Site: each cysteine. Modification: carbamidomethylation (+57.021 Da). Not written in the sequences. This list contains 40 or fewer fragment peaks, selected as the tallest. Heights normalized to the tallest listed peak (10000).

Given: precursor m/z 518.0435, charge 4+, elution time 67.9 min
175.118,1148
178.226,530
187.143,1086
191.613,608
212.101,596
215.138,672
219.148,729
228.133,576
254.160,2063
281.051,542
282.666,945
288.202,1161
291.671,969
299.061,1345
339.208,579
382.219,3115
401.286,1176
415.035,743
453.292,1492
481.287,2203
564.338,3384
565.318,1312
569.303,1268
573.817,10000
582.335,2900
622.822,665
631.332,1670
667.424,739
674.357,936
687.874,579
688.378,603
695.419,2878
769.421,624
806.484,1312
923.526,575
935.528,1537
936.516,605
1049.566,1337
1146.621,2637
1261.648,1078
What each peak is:
* 175.118 = y1 +R
* 288.202 = y2 +L
* 401.286 = y3 +L
* 806.484 = y5 +K[+114.0429]Y
* 935.528 = y6 +E
* 1049.566 = y7 +N
* 1146.621 = y8 +P
* 573.817 = y8++
* 1261.648 = y9 +D
* 631.332 = y9++
* 687.874 = y10++ +L
* 254.160 = b2 +RP
* 382.219 = b3 +Q
* 191.613 = b3++
* 481.287 = b4 +V
* 582.335 = b5 +T
* 291.671 = b5++
* 695.419 = b6 +L
* 923.526 = b8 +LD
* 622.822 = y9-NH3++
* 282.666 = b5-H2O++
* 339.208 = b6-H2O++
* 453.292 = a4
* 667.424 = a6
* 187.143 = int(TL-CO)
* 212.101 = int(PN)
* 215.138 = int(TL)
* 228.133 = int(QV)
* 688.378 = y10++ 13C
Top hit: RPQVTLLDPNEK[+114.0429]YLLR
Estimated probability: 0.99
Other candidates: n/a
Mods: a diglycine remnant of ubiquitin on K12 | Elemental formula: C92H153N27O27 | Monoisotopic mass: 2068.1429 Da | Precursor error: +1.0 ppm | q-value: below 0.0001 | Organism: Homo sapiens | Precursor neutral mass: 2068.145 Da | Order not shown by the fragments: R1-P2, K12-Y13

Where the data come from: Sample from Homo sapiens. The sample: strain: HEK293T; material: cells; genotype: mysterin RING finger mutant (H4014N) overexpression; extract: K-ε-GG ubiquitin remnant peptide enrichment. Proteins were cut into peptides with trypsin. Peptides were fragmented with HCD and the spectra were recorded on Orbitrap Fusion Lumos.